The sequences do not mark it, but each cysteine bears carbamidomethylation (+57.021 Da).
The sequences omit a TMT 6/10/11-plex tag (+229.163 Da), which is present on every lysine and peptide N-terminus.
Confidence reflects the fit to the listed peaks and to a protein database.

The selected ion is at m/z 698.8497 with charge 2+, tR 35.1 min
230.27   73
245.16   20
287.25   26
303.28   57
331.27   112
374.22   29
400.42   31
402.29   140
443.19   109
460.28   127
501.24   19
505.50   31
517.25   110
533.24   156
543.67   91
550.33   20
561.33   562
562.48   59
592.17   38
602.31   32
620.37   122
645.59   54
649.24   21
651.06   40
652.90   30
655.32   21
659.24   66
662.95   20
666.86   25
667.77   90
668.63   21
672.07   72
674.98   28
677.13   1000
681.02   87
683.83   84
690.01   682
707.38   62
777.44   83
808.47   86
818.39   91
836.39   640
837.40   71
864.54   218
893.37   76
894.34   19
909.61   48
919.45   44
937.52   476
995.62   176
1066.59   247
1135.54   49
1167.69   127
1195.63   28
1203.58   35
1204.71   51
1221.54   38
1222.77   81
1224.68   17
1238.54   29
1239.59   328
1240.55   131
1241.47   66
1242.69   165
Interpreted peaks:
y4: 460.28
y5 +T: 561.33
y7 +SE: 777.44
y8 +S: 864.54
y9 +M: 995.62
y10 +A: 1066.59
b1 +T: 331.27
b2 +A: 402.29
b3 +M: 533.24
b4 +S: 620.37
b5 +S: 707.38
b6 +E: 836.39
b7 +T: 937.52
b9 +PT: 1135.54
y2-17: 245.16
y4-17: 443.19
b4-18: 602.31
b6-18: 818.39
b7-18: 919.45
b10-18: 1204.71
a1: 303.28
a2: 374.22
a6: 808.47
parent-18^2+: 690.01
y5 M+1: 562.48
b6 M+1: 837.40
Best match: TAMSSETPTSR
Probability: 99%
Close rivals: n/a
Molecular formula: C53[13C]4H98N15[15N]O22S | Theoretical neutral mass: 1395.6867 Da | Mass error: -1.3 ppm | Bond coverage: 8 of 10 | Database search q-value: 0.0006 | Order taken from the database: P8-T9, S10-R11

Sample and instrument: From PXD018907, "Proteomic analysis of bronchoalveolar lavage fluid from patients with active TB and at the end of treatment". Organism(s): Homo sapiens. BALF supernatant filtered, concentrated, albumin/IgG depleted, acetone precipitated, FASP trypsin digestion, TMT 10-plex labelling, pooled, C18 StageTip high-pH fractionation (10 fractions); nanoLC C18, Orbitrap Fusion Lumos, positive DDA SPS-MS3. Cleavage enzyme: trypsin. Fragmentation: CID; instrument: Orbitrap Fusion Lumos. Low-resolution MS/MS; allow 0.5 m/z on fragment masses.